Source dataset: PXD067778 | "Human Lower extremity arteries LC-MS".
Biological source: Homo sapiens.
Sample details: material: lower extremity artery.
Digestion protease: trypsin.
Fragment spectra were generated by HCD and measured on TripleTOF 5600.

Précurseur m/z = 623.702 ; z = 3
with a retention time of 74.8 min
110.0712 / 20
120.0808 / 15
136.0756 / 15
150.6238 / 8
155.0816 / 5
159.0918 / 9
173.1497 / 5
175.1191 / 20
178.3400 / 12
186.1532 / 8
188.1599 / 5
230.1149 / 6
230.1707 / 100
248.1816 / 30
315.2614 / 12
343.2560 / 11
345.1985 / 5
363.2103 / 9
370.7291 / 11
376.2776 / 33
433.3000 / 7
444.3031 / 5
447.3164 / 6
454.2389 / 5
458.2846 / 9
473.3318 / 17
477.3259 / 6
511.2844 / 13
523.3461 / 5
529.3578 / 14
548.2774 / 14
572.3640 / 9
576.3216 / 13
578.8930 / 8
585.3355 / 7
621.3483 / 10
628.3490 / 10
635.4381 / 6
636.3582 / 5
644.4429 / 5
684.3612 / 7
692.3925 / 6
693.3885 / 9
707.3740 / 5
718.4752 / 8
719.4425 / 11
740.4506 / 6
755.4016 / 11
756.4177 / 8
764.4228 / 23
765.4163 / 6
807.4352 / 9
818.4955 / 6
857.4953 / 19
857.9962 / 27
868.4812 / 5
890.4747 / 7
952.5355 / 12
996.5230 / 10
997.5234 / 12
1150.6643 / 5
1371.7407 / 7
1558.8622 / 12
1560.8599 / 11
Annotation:
- y(1) +K[TMT6plex], 376.2776
- y(2) +T, 477.3259
- y(4) +LQ, 718.4752
- y(6) +PD[Cation:Na], 952.5355
- y(8) +VV, 1150.6643
- b(1) +[TMT6plex]-I, 343.2560
- b(2) +T, 444.3031
- b(3) +Q, 572.3640
- b(4) +F, 719.4425
- b(5) +V, 818.4955
- y(11)-17^2+, 755.4016
- a(1), 315.2614
- F immonium, 120.0808
- whole tag, 230.1707
Hits:
* [TMT6plex]-ITQFVVPDLQTK[TMT6plex] + a sodium ion in place of a proton (+21.982 Da) (site open) (confidence 90%)
Source protein: Titin (TTN, Q8WZ42)
Taxon: Homo sapiens